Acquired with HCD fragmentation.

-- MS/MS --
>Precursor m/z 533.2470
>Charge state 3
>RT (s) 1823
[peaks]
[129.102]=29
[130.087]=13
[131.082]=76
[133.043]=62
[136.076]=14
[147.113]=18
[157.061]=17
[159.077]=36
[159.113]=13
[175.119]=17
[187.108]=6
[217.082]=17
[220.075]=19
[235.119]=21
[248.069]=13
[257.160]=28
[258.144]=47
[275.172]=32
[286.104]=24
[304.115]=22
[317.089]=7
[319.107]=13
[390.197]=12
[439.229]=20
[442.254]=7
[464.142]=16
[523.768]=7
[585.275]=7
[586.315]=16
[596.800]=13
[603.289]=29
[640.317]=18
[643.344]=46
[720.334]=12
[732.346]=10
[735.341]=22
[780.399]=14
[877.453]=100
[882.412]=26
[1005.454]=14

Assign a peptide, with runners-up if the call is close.
* SAC[+57.0215]SSEVPHGPVDQK (0.99)

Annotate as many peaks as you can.
mz,ion
129.102,y1-H2O
130.087,y1-NH3
131.082,a2
133.043,Imm-C(cam)
147.113,y1
159.077,b2
217.082,SE internal
220.075,C[+57.0215]S-CO internal
235.119,PH internal
248.069,C[+57.0215]S internal
257.160,y2-H2O
258.144,y2-NH3
275.172,y2
286.104,SSE-H2O internal
304.115,SSE internal
319.107,b3
390.197,y3
439.229,y8^2
464.142,C[+57.0215]SSE internal
586.315,y5
596.800,y11^2
603.289,PHGPVD internal
640.317,y12^2
643.344,y6
720.334,y13^2
780.399,y7
877.453,y8

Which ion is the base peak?
m/z 877.453 is identified as y8, representing the last 8 residues (PHGPVDQK), charge 1+.

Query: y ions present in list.
y1, y2, y3, y5, y6, y7, y8, y11, y12 and y13.

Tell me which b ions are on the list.
b2 and b3.

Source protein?
BAG family molecular chaperone regulator 2 (BAG2, O95816), residues 140 to 154.